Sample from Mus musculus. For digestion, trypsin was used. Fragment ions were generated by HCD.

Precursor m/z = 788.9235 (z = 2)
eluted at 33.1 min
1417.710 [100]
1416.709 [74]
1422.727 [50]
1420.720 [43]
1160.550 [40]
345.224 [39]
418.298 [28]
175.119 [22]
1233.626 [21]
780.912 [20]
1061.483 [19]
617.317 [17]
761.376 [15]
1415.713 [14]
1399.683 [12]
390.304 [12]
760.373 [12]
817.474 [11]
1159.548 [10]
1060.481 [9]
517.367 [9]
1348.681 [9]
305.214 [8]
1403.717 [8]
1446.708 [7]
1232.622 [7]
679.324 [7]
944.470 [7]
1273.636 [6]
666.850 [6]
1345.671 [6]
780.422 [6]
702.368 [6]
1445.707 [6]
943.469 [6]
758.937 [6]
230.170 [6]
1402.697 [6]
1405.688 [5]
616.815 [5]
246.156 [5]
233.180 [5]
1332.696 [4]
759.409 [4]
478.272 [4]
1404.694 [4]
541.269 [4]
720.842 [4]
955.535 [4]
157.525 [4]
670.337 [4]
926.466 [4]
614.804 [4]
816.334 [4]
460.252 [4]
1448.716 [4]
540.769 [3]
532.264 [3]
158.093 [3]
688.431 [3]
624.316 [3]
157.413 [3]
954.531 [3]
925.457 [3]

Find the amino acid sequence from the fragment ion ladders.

The precursor's neutral mass is 1575.832 Da, given m/z 788.9235 and charge 2+.

y series | from C-terminus | start H2O + H+ (19.018):
y1 175.119: +156.101 = R
y2 246.156: +71.037 = A
y3 345.224: +99.068 = V
y4 460.252: +115.028 = D
y6 760.373: +300.121 = a gap that fits H + Y, or N + W (order open)
y? 1060.481: +300.108 = a gap that fits H + Y, or N + W (order open)
y? 1159.548: +99.067 = V
Step from the final y ion to the whole peptide (MH+): 417.29 = L/I with the terminal +304.21

b ions, from the N-terminus, starting at a proton (1.007):
b1 418.298: +417.291 = L/I with the terminal +304.21
b2 517.367: +99.069 = V
b4 688.431: +171.064 = a gap that fits G + N (order open)
b5 817.474: +129.043 = E
b6 954.531: +137.057 = H
b8 1232.622: +278.091 = a gap that fits D + Y, or F + M, or M + M(+15.99) (order open)
From the end of the b ladder to the whole peptide (MH+, less water): 326.21 = residues not identified by this step

Joining the ladders at b 954.531 and y 460.252: 163.06 = Y

From these steps alone: [TMTpro]-LV(171.064 Da)EHYDVAR. L is written for L/I.

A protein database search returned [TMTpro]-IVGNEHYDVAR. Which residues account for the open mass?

171.064 Da is GN, whose residues add up to 171.064.
Whole peptide: calculated 1575.833 Da, measured 1575.832.

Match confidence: 99%
Peak identities: 158.093 is y1-NH3 | 175.119 is y1 | 246.156 is y2 | 305.214 is cleaved tag | 345.224 is y3 | 390.304 is a1 | 418.298 is b1 | 460.252 is y4 | 517.367 is b2 | 616.815 is b8²⁺ | 688.431 is b4 | 760.373 is y6 | 817.474 is b5 | 954.531 is b6 | 1060.481 is y9 | 1159.548 is y10 | 1232.622 is b8